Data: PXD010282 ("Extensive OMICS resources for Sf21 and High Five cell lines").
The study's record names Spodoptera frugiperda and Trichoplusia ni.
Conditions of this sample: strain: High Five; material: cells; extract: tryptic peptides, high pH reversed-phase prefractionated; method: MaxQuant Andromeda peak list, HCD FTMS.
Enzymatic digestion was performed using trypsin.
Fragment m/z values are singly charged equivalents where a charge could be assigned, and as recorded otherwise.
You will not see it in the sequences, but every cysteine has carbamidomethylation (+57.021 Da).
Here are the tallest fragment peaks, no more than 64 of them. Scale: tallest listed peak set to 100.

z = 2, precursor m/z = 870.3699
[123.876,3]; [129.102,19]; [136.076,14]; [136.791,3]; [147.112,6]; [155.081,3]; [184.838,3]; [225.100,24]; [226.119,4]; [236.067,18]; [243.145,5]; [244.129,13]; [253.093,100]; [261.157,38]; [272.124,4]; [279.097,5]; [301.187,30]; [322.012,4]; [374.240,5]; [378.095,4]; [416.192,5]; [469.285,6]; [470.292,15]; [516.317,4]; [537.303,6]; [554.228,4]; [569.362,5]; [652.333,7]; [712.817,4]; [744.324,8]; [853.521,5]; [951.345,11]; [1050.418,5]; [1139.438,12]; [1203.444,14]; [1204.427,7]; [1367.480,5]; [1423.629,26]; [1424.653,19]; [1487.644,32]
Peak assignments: 147.112 y1, 261.157 y2, 374.240 y3, 537.303 y4, 652.333 y5, 1487.644 y13, 744.324 y13 2+, 253.093 b2, 554.228 b5, 1203.444 b11, 129.102 y1-H2O, 243.145 y2-H2O, 244.129 y2-NH3, 1139.438 b11-CH4SO, 225.100 a2, 155.081 internal-PG, 279.097 internal-DY, 378.095 internal-M[+15.9949]DD, 416.192 internal-PGFN, 136.076 imm Y
Shortlist:
1. DHPGFNSAM[+15.9949]DDYINK, probability 0.99
Calculated mass: 1738.7257 Da; Error: -0.3 ppm; Protein match: Alpha-2-macroglobulin receptor-associated protein (LOC113496681, A0A7E5VTW7); Residues: 127-141; Stretches of unproven order: D1-H2, P3-F5, N6-D10